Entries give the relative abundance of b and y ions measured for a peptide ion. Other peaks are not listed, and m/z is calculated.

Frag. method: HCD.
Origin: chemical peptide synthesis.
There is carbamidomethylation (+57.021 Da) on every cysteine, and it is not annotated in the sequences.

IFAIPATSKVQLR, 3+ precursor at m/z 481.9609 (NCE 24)
[
- 175.119		56 (y1)
- 261.160		1305 (b2)
- 288.203		21 (y2)
- 332.197		969 (b3)
- 365.732		19 (y6(2+))
- 416.256		228 (y7(2+))
- 416.262		228 (y3)
- 445.281		81 (b4)
- 451.775		111 (y8(2+))
- 500.301		9999 (y9(2+))
- 514.811		16 (b10(2+))
- 515.330		193 (y4)
- 556.843		1108 (y10(2+))
- 592.362		5395 (y11(2+))
- 643.425		66 (y5)
- 665.896		3125 (y12(2+))
- 730.457		165 (y6)
- 831.505		216 (y7)
- 902.542		123 (y8)
- 999.595		1023 (y9)
- 1112.679		13 (y10)
]

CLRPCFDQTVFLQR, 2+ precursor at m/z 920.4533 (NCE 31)
[
- 175.119		4477 (y1)
- 274.122		1608 (b2)
- 303.178		1047 (y2)
- 416.262		890 (y3)
- 430.223		4433 (b3)
- 563.330		1234 (y4)
- 589.758		903 (b9(2+))
- 662.398		667 (y5)
- 705.845		1129 (y11(2+))
- 712.826		551 (b11(2+))
- 769.368		553 (b12(2+))
- 783.896		525 (y12(2+))
- 840.438		630 (y13(2+))
- 891.505		9999 (y7)
- 949.402		9359 (b7)
- 1006.532		1166 (y8)
- 1077.460		845 (b8)
- 1153.600		851 (y9)
- 1178.508		1057 (b9)
- 1277.577		1543 (b10)
- 1410.683		6098 (y11)
- 1424.645		1665 (b11)
- 1537.729		745 (b12)
- 1665.788		1008 (b13)
]

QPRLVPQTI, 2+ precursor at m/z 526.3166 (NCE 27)
[
- 132.102		7157 (y1)
- 226.119		5034 (b2)
- 233.150		9330 (y2)
- 458.261		6240 (y4)
- 594.372		8769 (b5)
- 819.484		9999 (b7)
]